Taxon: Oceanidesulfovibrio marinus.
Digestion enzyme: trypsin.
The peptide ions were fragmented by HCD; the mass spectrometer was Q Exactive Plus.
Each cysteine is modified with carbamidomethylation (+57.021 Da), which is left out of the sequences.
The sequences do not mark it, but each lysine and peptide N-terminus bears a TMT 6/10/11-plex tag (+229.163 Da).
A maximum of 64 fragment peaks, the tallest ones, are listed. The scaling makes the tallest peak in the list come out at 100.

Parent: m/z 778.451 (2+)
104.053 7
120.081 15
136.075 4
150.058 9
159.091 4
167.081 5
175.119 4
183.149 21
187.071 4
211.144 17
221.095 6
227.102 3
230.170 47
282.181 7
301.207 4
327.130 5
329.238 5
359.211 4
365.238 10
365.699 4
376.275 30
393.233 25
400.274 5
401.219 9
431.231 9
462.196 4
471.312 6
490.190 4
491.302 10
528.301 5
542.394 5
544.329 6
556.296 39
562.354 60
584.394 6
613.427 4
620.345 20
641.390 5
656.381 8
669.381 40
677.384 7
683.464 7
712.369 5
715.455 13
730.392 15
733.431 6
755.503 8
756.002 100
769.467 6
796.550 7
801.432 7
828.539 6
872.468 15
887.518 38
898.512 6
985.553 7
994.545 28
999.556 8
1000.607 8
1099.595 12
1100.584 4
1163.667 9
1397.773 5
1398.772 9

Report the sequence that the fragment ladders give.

At charge 2+, a precursor m/z of 778.451 gives a neutral mass of 1554.887 Da.

Beginning at water plus a proton (19.018), read the y ions from the C-terminus:
y1 376.275: +357.257 = K(+229.16)
y2 562.354: +186.079 = W
y3 677.384: +115.030 = D
y5 887.518: +210.134 = a mass that would fit L/I + P
y6 1000.607: +113.089 = L/I
y7 1163.667: +163.060 = Y
From the end of the y ladder to the whole peptide (MH+): 392.23 = Y with the terminal +229.16

b series (read from the N-terminus; start 1.007, a proton):
b1 393.233: +392.226 = Y with the terminal +229.16
b2 556.296: +163.063 = Y
b3 669.381: +113.085 = L/I
b? 994.545: +325.164 = a gap, not read here
Whole peptide (MH+, less water) minus the last b ion: 543.34 = a mass that would fit K(+229.16) + W

Together the steps give YYL{210.134}DWK, with each open stretch written as its mass. Read L as L or I.

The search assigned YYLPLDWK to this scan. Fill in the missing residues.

The gap of 210.134 is PL, calculated 210.137.
Its calculated mass is 1554.885 Da, and the precursor gives 1554.887.

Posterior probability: 99%
Fragment annotation: 376.275: y1 | 562.354: y2 | 677.384: y3 | 887.518: y5 | 1000.607: y6 | 1163.667: y7 | 393.233: b1 | 556.296: b2 | 669.381: b3 | 994.545: b6 | 365.238: a1 | 528.301: a2 | 641.390: a3 | 136.075: imm Y | 159.091: imm W | 230.170: intact tag